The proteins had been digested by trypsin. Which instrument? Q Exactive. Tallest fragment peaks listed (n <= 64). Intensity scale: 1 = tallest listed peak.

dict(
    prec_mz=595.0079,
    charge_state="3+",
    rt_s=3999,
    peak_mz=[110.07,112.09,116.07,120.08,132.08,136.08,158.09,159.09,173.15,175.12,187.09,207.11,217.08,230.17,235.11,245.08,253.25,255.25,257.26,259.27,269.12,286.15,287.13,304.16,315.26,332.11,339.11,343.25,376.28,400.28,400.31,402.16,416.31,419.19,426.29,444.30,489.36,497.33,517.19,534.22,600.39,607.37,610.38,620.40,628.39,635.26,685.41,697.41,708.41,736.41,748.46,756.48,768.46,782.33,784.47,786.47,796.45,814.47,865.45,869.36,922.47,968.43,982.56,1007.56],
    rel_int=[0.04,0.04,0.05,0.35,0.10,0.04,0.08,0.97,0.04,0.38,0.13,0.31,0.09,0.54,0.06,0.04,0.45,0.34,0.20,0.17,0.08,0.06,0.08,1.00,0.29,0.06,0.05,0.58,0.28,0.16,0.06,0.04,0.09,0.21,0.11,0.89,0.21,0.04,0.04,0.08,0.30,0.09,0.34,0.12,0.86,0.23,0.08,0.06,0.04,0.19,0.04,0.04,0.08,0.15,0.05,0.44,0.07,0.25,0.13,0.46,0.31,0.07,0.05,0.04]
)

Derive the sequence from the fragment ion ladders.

A neutral mass of 1782.002 Da follows from the precursor at m/z 595.0079 with charge 3+.

y series, read from the C-terminus, starting from water plus a proton (19.018):
y1 376.28: +357.26 = K(+229.16)
y2 489.36: +113.08 = L/I
y3 620.40: +131.04 = M
y4 748.46: +128.06 = Q
Delta mass, final y ion to intact peptide (MH+): 1034.55 = residues left unassigned

b ions read from the N-terminal end; the starting point is a proton (1.007):
b1 343.25: +342.24 = L/I with the terminal +229.16
b2 444.30: +101.05 = T
b3 607.37: +163.07 = Y
b4 736.41: +129.04 = E
b5 865.45: +129.04 = E
b6 922.47: +57.02 = G

Across the two ladders, b 922.47 to the complement of y 748.46: 113.09 = L/I

The peptide matched here is [+229.1629]-LTYEEGIQMLK[+229.1629]; its mass is calculated as 1782.000 Da. These steps cannot tell L from I.

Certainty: very strong, 99%
Fragment ions: 444.30 b2 | 343.25 b1 | 230.17 intact tag | 922.47 b6 | 315.26 a1 | 376.28 y1 | 489.36 y2 | 736.41 b4 | 865.45 b5 | 620.40 y3 | 426.29 b2-18 | 607.37 b3 | 416.31 a2 | 136.08 Y immonium | 708.41 a4 | 748.46 y4
Probable co-eluting peptide: [+229.1629]-ITPSWVSFTDDER, charge 3, m/z 594.64; its peaks: 175.12 y1 | 304.16 y2 | 419.19 y3 | 534.22 y4 | 628.39 b4 | 635.26 y5 | 782.33 y6 | 814.47 b5 | 869.36 y7 | 968.43 y8